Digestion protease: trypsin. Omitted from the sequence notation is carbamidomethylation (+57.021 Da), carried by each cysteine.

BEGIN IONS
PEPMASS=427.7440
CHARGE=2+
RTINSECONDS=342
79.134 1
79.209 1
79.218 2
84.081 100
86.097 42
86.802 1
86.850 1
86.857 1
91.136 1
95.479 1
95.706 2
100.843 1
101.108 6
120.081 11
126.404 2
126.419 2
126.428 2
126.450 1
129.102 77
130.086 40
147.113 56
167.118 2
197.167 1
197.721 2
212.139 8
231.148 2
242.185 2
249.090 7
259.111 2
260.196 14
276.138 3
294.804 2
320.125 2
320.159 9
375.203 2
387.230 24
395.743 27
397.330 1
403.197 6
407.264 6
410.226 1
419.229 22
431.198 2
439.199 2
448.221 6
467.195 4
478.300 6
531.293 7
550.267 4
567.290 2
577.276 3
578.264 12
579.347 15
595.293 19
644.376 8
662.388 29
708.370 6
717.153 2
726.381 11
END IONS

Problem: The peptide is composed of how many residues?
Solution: Number of residues: 7.

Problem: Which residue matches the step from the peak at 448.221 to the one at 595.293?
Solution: The spacing of 147.072 matches phenylalanine (F), whose residue mass is 147.068.

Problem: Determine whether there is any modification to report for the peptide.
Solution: Yes, it is modified: oxidation on M2.

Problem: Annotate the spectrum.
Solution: 147.113 = y1 +K; 260.196 = y2 +I; 407.264 = y3 +F; 478.300 = y4 +A; 579.347 = y5 +T; 726.381 = y6 +M[Oxidation]; 276.138 = b2 +KM[Oxidation]; 448.221 = b4 +TA; 595.293 = b5 +F; 708.370 = b6 +I; 129.102 = y1-H2O; 130.086 = y1-NH3; 242.185 = y2-H2O; 662.388 = y6-CH4SO; 212.139 = b2-CH4SO; 259.111 = b2-NH3; 431.198 = b4-NH3; 531.293 = b5-CH4SO; 577.276 = b5-H2O; 578.264 = b5-NH3; 644.376 = b6-CH4SO; 101.108 = a1; 567.290 = a5; 395.743 = precursor-CH4SO++; 419.229 = precursor-NH3++; 249.090 = internal M[Oxidation]T; 320.125 = internal M[Oxidation]TA; 320.159 = internal TAF; 467.195 = internal M[Oxidation]TAF; 84.081 = imm. K-NH3; 86.097 = imm. L/I; 120.081 = imm. F

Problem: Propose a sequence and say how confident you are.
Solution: KM[Oxidation]TAFIK
Confidence in the match: very high

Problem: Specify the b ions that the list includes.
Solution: b2, b4, b5 and b6.

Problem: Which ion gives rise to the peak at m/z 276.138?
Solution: The signal at m/z 276.138 corresponds to b2, namely the first 2 residues (KM), charge 1+.

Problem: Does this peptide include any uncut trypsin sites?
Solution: It contains 1, located after K1.